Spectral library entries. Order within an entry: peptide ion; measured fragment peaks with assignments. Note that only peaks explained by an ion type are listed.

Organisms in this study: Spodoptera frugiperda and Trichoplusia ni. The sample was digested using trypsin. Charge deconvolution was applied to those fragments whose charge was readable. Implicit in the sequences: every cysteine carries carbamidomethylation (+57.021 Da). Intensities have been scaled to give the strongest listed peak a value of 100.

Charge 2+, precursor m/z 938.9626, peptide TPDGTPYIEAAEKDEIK
(129.102 18) [y1-H2O];
(130.086 9) [y1-NH3];
(136.076 5) [Imm-Y];
(147.113 13) [y1];
(171.113 23) [a2];
(199.108 17) [b2];
(213.087 22) [internal PD];
(233.128 16) [internal PY-CO];
(260.197 13) [y2];
(261.123 26) [internal PY];
(270.109 22) [internal PDG];
(296.124 10) [b3-H2O];
(314.134 13) [b3];
(343.160 9) [a4];
(353.147 27) [b4-H2O];
(371.157 34) [b4];
(371.228 7) [y3-H2O];
(374.208 9) [internal PYI];
(389.238 6) [y3];
(444.209 16) [a5];
(454.193 29) [b5-H2O];
(472.204 24) [b5];
(486.257 5) [y4-H2O];
(503.251 7) [internal PYIE];
(504.264 14) [y4];
(574.288 8) [internal PYIEA];
(632.364 15) [y5];
(645.324 8) [internal PYIEAA];
(761.403 11) [y6];
(832.442 13) [y7];
(903.476 23) [y8];
(1032.521 25) [y9];
(1145.608 7) [y10];
(1308.674 8) [y11];
(1405.720 100) [y12]
Confidence: confident